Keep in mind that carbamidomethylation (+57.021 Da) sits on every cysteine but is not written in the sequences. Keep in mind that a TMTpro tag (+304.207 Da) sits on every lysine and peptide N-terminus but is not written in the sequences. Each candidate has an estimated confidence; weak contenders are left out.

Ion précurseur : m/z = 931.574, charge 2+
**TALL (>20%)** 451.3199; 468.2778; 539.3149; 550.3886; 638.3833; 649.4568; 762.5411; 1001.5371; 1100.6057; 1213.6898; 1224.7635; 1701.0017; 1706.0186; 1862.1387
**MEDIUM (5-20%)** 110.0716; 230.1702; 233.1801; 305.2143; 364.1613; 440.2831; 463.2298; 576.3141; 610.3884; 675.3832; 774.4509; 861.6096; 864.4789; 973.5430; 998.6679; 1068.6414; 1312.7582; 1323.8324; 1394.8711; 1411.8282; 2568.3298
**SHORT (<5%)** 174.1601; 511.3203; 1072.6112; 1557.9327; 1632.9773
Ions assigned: {"110.0716": "immonium H", "305.2143": "cleaved tag", "364.1613": "int PEH", "440.2831": "a1+", "451.3199": "y1+", "463.2298": "int VPEH", "468.2778": "b1+", "511.3203": "a2+", "539.3149": "b2+", "550.3886": "y2+", "576.3141": "int PEHVL", "610.3884": "a3+", "638.3833": "b3+", "649.4568": "y3+", "675.3832": "int PEHVLV", "762.5411": "y4+", "861.6096": "y5+", "864.4789": "b5+", "973.5430": "a6+", "998.6679": "y6+", "1001.5371": "b6+", "1072.6112": "a7+", "1100.6057": "b7+", "1213.6898": "b8+", "1224.7635": "y8+", "1312.7582": "b9+", "1323.8324": "y9+", "1394.8711": "y10+", "1411.8282": "b10+", "1862.1387": "precursor+"}
First choice: YAVPEHVLVVK
Reliability: near certain
PTMs: only the fixed ones
Matched intensity: 85%
Backbone bonds with an ion: 9 of 10
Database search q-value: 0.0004
Protein's organism: Python bivittatus
Stretches of unproven order: P4-E5

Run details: The material is from Python bivittatus. Sample conditions: material: heart ventricle tissue; mixed: pooled feeding timepoints (TMT multiplex). Protease: trypsin. Data were collected on Q Exactive HF-X. Processing: isotope clusters collapsed and converted to charge 1; other peaks left as measured.